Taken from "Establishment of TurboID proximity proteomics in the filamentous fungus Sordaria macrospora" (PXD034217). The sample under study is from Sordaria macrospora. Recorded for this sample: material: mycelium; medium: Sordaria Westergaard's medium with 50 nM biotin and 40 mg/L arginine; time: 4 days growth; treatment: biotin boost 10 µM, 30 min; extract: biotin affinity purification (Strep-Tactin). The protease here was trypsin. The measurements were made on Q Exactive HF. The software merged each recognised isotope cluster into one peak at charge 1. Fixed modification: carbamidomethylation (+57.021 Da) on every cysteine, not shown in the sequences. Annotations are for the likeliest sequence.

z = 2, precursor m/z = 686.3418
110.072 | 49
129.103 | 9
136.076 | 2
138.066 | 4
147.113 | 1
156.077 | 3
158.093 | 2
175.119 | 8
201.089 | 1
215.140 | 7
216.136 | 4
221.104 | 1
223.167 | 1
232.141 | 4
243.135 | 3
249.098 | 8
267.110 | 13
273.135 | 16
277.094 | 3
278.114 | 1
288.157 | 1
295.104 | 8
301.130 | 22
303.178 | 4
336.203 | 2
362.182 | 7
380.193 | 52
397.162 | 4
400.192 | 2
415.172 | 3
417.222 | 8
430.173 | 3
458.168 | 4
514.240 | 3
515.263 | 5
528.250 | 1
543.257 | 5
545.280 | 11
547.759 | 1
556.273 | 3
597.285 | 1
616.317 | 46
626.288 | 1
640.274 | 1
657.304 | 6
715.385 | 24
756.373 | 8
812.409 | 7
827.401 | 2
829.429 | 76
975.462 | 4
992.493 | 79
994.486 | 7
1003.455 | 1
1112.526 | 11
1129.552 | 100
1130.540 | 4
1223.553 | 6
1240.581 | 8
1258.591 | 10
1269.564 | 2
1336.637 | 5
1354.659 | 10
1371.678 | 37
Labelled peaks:
1129.552 y10
992.493 y9
829.429 y8
380.193 b3
110.072 imm H
616.317 y6
1371.678 precursor
715.385 y7
301.130 internal HY
273.135 internal HY-CO
267.110 internal EH
545.280 y5
1112.526 y10-NH3
1258.591 y11
417.222 y4
1240.581 y11-H2O
175.119 y1
249.098 internal EH-H2O
756.373 b6
362.182 b3-H2O
215.140 a2
812.409 y8-NH3
657.304 b5
543.257 b4
515.263 a4
303.178 y3
232.141 y2
975.462 y9-NH3
430.173 internal EHY
415.172 internal HYN
243.135 b2
514.240 internal HYNV
158.093 y1-NH3
136.076 imm Y
827.401 b7
400.192 y4-NH3
528.250 y5-NH3
640.274 b5-NH3
278.114 internal YN
First choice: IEHYNVAQNAGR
Conf.: almost certain
Mods: none
Error: -0.0 ppm
Share of listed intensity explained: 88%
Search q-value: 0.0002
Protein: Rieske domain-containing protein (SMACR_09295, A0A8S9A1D5)
Protein positions: 482-493
Protein's organism: Sordaria macrospora
Order not fixed by the main ion series: none